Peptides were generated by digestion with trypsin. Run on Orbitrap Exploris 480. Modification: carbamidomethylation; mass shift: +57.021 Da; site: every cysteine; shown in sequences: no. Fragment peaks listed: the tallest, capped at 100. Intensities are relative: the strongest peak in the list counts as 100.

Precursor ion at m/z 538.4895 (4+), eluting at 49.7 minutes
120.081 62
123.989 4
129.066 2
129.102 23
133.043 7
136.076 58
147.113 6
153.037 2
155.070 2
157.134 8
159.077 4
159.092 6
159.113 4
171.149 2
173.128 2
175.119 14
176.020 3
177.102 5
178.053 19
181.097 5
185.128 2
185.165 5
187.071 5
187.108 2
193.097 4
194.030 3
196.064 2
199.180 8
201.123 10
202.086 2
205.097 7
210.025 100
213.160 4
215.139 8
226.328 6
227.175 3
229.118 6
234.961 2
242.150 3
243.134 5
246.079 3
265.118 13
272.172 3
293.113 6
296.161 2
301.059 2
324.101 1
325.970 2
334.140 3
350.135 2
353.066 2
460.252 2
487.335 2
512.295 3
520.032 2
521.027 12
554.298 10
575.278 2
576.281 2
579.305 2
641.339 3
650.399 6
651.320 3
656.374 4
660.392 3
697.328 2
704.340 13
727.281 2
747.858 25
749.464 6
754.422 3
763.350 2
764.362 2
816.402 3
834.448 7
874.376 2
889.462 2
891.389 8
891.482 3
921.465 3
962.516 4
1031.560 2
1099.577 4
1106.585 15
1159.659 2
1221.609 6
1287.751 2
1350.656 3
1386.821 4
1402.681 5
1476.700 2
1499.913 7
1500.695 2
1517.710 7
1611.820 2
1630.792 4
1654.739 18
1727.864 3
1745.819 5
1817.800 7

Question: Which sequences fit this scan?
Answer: FGEYCSGEDGKGREWFAR
Estimated probability: 99%

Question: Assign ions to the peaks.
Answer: 175.119 y1, 579.305 y4, 921.465 y7, 1106.585 y9, 1221.609 y10, 1350.656 y11, 704.340 y12++, 747.858 y13++, 1654.739 y14, 1817.800 y15, 205.097 b2, 334.140 b3, 1031.560 y8-H2O, 1476.700 y13-H2O, 177.102 a2, 350.135 int(GEY), 120.081 immonium F, 133.043 immonium C(cam), 136.076 immonium Y, 159.092 immonium W
Further peaks fit a co-eluting peptide: YEIDLDTSDHAHLEHISR (4+, m/z 538.51): 293.113 b2, 512.295 y4, 641.339 y5, 754.422 y6, 891.482 y7, 962.516 y8, 1099.577 y9, 1402.681 y12, 1517.710 y13, 1630.792 y14, 1745.819 y15